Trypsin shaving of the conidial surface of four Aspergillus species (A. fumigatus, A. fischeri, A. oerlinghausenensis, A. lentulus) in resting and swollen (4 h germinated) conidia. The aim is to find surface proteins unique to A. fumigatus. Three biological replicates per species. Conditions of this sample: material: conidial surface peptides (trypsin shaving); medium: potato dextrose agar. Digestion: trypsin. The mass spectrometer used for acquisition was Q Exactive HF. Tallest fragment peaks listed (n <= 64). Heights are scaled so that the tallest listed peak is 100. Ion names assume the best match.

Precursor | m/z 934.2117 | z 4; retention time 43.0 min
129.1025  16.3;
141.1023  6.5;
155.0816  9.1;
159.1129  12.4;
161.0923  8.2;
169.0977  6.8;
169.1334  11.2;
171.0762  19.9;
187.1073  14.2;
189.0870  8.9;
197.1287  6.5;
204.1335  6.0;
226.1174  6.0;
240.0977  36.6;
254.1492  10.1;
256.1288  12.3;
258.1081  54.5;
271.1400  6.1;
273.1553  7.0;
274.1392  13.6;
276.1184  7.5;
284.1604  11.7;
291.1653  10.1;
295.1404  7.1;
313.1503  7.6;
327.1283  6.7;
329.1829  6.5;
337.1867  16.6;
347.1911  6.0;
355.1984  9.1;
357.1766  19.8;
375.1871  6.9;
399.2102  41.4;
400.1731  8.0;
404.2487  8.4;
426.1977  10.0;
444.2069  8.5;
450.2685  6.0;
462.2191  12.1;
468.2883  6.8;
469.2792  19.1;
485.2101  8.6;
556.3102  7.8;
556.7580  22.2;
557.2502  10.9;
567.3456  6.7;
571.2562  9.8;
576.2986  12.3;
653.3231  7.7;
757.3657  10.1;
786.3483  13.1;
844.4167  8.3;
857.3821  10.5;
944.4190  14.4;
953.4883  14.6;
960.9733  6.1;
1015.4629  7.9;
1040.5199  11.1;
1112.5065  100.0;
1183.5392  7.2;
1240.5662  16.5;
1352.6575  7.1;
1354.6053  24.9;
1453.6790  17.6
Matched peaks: 141.1023: internal AP-28, 155.0816: internal PG, 159.1129: internal SV-28, 161.0923: a2, 169.0977: internal AP, 169.1334: internal PV-28, 171.0762: b2-18, 187.1073: internal SV, 189.0870: b2, 197.1287: internal PV, 226.1174: internal QP, 254.1492: internal PGV, 256.1288: internal PAS, 258.1081: b3-18, 271.1400: internal VNG, 273.1553: internal SGK, 274.1392: internal SVS, 276.1184: b3, 284.1604: internal VSP, 295.1404: internal QPS-18, 313.1503: internal QPS, 347.1911: a4, 355.1984: internal PGVT, 357.1766: b4-18, 375.1871: b4, 399.2102: y3, 444.2069: b5-18, 462.2191: b5, 469.2792: internal PVSGK, 556.7580: y11^2, 567.3456: internal PGVTIV, 571.2562: y5, 786.3483: y7, 857.3821: y8, 944.4190: y9, 960.9733: y20^2, 1015.4629: y10, 1112.5065: y11, 1183.5392: y12, 1240.5662: y13, 1354.6053: y14, 1453.6790: y15
Putative peptide: STSVSPVSGKPMQQPSQSPGVTIVNGAPASASQGDHSR (highly likely, 90%)
Modifications: none
Precursor error: +1.4 ppm
Share of listed intensity explained: 73%
Backbone bonds with an ion: 16 of 37
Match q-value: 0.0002
Precursor neutral mass: 3732.818 Da
Order not fixed by the main ion series: S1-T2, P6-S18, P19-I23, S32-Q33, G34-D35, H36-R38